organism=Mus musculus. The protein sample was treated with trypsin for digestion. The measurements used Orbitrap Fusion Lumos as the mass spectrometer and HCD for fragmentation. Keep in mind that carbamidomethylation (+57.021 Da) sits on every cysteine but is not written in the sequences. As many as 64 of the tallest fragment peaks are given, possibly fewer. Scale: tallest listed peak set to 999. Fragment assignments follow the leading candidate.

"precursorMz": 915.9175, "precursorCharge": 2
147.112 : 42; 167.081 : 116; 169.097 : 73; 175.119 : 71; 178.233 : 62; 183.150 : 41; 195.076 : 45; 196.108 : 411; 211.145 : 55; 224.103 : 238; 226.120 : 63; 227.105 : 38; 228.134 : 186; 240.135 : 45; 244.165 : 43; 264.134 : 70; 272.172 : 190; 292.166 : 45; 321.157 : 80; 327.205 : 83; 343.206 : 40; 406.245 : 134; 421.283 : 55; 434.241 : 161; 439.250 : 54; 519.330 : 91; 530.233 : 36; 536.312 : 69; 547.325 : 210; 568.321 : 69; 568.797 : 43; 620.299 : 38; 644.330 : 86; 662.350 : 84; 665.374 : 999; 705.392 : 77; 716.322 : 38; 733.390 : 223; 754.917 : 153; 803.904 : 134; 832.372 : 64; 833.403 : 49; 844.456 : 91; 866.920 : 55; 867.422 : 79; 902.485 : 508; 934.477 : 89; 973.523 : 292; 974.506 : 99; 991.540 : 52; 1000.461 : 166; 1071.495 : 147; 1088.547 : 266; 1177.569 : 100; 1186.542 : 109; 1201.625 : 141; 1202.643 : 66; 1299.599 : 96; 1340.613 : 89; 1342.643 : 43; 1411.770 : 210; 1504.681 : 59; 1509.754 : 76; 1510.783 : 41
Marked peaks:
* 169.097 = int AP
* 175.119 = y1
* 183.150 = int PL-CO
* 211.145 = int PL
* 224.103 = b3-H3PO4
* 226.120 = int PQ
* 240.135 = int APA
* 272.172 = y2
* 321.157 = b4-H3PO4
* 343.206 = y3
* 421.283 = int PPLL
* 434.241 = b5-H3PO4
* 536.312 = int PPLLD
* 547.325 = b6-H3PO4
* 568.321 = y5
* 662.350 = b7-H3PO4
* 665.374 = y6
* 733.390 = b8-H3PO4
* 754.917 = y15-H3PO4(2+)
* 803.904 = y15(2+)
* 832.372 = y7
* 866.920 = prec-H3PO4(2+)
* 867.422 = prec-H3PO4(2+) 13C
* 902.485 = y9-H3PO4
* 973.523 = y10-H3PO4
* 1000.461 = y9
* 1071.495 = y10
* 1088.547 = y11-H3PO4
* 1201.625 = y12-H3PO4
* 1299.599 = y12
* 1411.770 = y14-H3PO4
* 1509.754 = y14
Call: GS(ph)PPLLDAPAS(ph)PPQAPR [0.99]
Modified residues: phosphorylation on S2 and phosphorylation on S11 | Elemental formula: C74H121N21O29P2 | Calculated mass: 1829.8114 Da | Mass error: +4.9 ppm | Intensity explained: 66% | Backbone bonds with an ion: 11 of 16 | Taxon: Mus musculus | Observed mass: 1829.820 Da | Stretches of unproven order: G1-S2, P4-L5, L6-D7, P9-A10, P13-Q14